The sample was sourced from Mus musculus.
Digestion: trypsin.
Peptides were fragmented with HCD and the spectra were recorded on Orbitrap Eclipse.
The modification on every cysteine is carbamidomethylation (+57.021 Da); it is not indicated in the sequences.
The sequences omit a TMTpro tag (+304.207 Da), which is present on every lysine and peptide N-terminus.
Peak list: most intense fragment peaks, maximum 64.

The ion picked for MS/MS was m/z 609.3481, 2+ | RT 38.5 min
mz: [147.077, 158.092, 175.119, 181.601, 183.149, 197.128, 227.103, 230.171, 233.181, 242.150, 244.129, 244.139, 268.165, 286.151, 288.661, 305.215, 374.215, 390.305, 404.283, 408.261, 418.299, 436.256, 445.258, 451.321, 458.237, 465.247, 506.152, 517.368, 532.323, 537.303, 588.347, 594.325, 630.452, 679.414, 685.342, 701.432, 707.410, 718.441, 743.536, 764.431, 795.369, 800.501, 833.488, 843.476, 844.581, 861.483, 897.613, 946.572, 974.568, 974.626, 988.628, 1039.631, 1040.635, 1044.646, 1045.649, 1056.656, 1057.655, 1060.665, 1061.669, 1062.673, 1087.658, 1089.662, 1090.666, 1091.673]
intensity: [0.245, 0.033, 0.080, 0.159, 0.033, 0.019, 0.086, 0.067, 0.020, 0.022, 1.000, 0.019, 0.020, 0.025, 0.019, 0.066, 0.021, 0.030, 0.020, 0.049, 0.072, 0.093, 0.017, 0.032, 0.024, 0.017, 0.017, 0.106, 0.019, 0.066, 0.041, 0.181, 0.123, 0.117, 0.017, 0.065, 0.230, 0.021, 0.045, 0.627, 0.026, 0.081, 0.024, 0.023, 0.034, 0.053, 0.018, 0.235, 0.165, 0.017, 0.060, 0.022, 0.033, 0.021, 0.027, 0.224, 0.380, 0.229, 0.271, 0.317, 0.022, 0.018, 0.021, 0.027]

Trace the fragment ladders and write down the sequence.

Neutral precursor mass: 1216.682 Da, from m/z 609.3481 at charge 2+.

Reading the b ions from the N-terminus, with a proton (1.007) as the start:
b1 436.256: +435.249 = M with the terminal +304.21
b2 537.303: +101.047 = T
b3 594.325: +57.022 = G
b4 707.410: +113.085 = L/I
b5 764.431: +57.021 = G
b6 861.483: +97.052 = P
b7 974.568: +113.085 = L/I
Subtract the last b ion from the whole peptide (MH+, less water): 225.11 = possibly P + Q (order not shown)

Combined: MTGLGPL[gap 225.11]. These steps give only the mass of each gap. L = Leu or Ile.

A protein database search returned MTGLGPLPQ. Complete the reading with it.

- PQ: calculated 225.111, observed 225.11
Calculated mass 1216.681 Da; observed 1216.682 Da.

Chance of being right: 99%
Matched peaks: y1 (147.077), y2-NH3 (227.103), y2 (244.129), LGP internal (268.165), cleaved tag (305.215), a1 (408.261), b1 (436.256), b2 (537.303), b3 (594.325), a4 (679.414), b4 (707.410), b5 (764.431), a6 (833.488), b6-H2O (843.476), b6 (861.483), a7 (946.572), b7 (974.568)